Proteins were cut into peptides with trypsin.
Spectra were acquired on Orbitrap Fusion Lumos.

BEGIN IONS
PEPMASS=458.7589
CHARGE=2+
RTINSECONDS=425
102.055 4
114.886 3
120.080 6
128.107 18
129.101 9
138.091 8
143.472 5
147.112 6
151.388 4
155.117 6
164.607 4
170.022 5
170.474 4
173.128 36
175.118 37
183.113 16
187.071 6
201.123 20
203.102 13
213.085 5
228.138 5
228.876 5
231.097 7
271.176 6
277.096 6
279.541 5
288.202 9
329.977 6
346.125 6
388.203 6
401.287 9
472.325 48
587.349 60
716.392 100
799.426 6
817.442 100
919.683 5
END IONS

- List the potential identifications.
  VTEDALIR 0.99

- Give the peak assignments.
  102.055 = imm E; 173.128 = a2+; 175.118 = y1+; 183.113 = b2-H2O+; 187.071 = int DA; 201.123 = b2+; 203.102 = int TE-CO; 213.085 = int TE-H2O; 231.097 = int TE; 271.176 = y2-NH3+; 288.202 = y2+; 346.125 = int TED; 401.287 = y3+; 472.325 = y4+; 587.349 = y5+; 716.392 = y6+; 799.426 = y7-H2O+; 817.442 = y7+

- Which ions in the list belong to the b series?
  b2.

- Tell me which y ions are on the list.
  y1, y2, y3, y4, y5, y6 and y7.

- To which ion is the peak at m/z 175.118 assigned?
  m/z 175.118 represents y1+, namely the last residue (R), charge 1+.